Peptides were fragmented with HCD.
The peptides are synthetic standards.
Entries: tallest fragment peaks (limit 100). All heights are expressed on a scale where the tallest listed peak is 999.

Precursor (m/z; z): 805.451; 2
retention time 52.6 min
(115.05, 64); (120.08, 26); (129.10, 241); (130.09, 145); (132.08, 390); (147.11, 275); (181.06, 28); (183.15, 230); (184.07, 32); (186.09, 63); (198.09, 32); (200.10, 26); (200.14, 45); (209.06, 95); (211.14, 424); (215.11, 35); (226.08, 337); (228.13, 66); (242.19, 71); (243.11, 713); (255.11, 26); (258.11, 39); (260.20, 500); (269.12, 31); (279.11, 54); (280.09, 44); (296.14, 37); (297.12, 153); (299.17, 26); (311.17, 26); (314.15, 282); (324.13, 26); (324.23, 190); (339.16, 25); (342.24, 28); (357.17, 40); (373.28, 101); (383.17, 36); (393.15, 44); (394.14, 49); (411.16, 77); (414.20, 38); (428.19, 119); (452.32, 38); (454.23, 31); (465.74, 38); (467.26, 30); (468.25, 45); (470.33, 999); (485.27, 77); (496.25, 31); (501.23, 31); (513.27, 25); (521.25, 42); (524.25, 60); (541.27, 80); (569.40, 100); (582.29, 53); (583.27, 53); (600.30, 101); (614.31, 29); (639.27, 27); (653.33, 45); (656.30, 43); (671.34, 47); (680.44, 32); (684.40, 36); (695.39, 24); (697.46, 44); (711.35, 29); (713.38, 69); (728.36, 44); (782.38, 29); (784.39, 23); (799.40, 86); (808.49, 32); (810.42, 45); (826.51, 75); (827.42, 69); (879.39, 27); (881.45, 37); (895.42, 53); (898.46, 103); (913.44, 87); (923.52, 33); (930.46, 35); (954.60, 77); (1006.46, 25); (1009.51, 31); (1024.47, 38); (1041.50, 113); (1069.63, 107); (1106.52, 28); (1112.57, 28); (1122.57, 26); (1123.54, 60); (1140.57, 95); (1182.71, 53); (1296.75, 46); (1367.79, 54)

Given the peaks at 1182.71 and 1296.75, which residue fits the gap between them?
That is a gap of 114.04, so it matches asparagine (N) (residue mass 114.04).

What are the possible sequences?
NQANLDKEQVPLLK (confident, 99%)

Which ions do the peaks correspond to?
y1-H2O+: 129.10
y1-NH3+: 130.09
y1+: 147.11
int PL-CO: 183.15
int AN: 186.09
int QA: 200.10
int NL-CO: 200.14
int PL: 211.14
a2+: 215.11
b2-NH3+: 226.08
int NL: 228.13
y2-H2O+: 242.19
b2+: 243.11
int EQ: 258.11
y2+: 260.20
b3-H2O+: 296.14
b3-NH3+: 297.12
int ANL: 299.17
b3+: 314.15
int PLL: 324.23
y3+: 373.28
b4-NH3+: 411.16
int ANLD: 414.20
b4+: 428.19
y4-H2O+: 452.32
int EQVP: 454.23
y4+: 470.33
int KEQV: 485.27
int DKEQ: 501.23
b9++: 521.25
b5-NH3+: 524.25
b5+: 541.27
y5+: 569.40
b6-NH3+: 639.27
b6+: 656.30
y6-NH3+: 680.44
y12++: 684.40
y6+: 697.46
b7+: 784.39
y7-H2O+: 808.49
y7+: 826.51
b8-H2O+: 895.42
b8+: 913.44
y8+: 954.60
b9-NH3+: 1024.47
b9+: 1041.50
y9+: 1069.63
a10+: 1112.57
b10-H2O+: 1122.57
b10-NH3+: 1123.54
b10+: 1140.57
y10+: 1182.71
y11+: 1296.75
y12+: 1367.79

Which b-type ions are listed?
b2, b3, b4, b5, b6, b7, b8, b9 and b10.

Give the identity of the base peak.
The peak at m/z 470.33 belongs to y4+, i.e. the last 4 residues (PLLK), charge 1+.

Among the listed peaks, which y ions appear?
y1, y2, y3, y4, y5, y6, y7, y8, y9, y10, y11 and y12.